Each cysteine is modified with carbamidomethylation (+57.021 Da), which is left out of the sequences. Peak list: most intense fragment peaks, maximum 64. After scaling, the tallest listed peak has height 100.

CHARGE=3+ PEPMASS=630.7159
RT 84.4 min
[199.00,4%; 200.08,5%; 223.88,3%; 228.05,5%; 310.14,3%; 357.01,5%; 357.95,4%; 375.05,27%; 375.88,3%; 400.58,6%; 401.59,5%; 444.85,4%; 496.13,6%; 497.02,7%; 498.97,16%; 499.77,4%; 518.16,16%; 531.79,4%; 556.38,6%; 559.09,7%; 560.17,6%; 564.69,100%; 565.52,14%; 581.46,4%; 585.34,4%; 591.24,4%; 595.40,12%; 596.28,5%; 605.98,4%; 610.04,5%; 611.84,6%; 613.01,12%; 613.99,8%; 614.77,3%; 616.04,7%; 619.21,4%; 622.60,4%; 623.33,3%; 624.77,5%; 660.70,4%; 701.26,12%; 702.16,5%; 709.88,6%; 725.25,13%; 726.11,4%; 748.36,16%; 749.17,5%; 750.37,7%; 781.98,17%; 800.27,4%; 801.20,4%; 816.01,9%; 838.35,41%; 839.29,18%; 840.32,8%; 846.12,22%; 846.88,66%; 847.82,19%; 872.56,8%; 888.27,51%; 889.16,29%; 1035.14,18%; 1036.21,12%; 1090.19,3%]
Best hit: VVPVPSSIDPVVAASVLLK
Confidence: 0.90
Next best: none
Chemical formula: C88H152N20O25 | Error: +1.1 ppm | Bond coverage: 9 of 18 | Stretches of unproven order: P3-V4, P5-S7, P10-V12, A13-S15, V16-L17
Explained peaks:
ion	m/z
y10 2+	498.97
y11 2+	556.38
y12 2+	613.01
y15 2+	748.36
y17 2+	846.88
b2	199.00
b12 2+	595.40
b15 2+	709.88
b17 2+	816.01
b18 2+	872.56
y7 or b15-H2O 2+	701.26

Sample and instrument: Proteolysis was carried out with trypsin. The spectra were recorded with CID fragmentation. Low-resolution MS/MS; allow 0.5 m/z on fragment masses.